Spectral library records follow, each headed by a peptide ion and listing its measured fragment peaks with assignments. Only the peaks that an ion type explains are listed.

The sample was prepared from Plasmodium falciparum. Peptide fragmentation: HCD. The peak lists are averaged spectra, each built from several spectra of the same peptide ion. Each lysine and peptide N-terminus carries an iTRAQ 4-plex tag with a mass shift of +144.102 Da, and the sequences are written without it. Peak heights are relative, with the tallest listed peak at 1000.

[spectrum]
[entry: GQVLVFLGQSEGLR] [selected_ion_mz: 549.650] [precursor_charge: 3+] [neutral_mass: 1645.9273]
mz;intensity;annotation
143.118;43;internal-LG-28
145.108;96;whole tag
158.093;65;y1-17
171.113;55;internal-LG
175.119;239;y1
186.088;58;internal-GQ
199.072;28;internal-SE-18
217.082;31;internal-SE
228.134;16;internal-QV
233.165;133;internal-FL-28
261.160;48;internal-FL
271.177;30;y2-17
274.104;41;internal-SEG
328.200;50;y3-17
330.190;263;b2
336.178;47;y6-18^2+
345.225;229;y3
401.264;170;a3
429.259;778;b3
474.268;93;y4
514.348;129;a4
542.343;1000;b4
561.300;300;y5
613.417;50;a5
641.412;788;b5
671.346;35;y6-18
672.333;55;y6-17
689.358;149;y6
728.369;42;y7-18
729.355;88;y7-17
746.380;917;y7
760.485;40;a6
788.481;177;b6
859.465;219;y8
1006.532;119;y9
Certainty: almost certain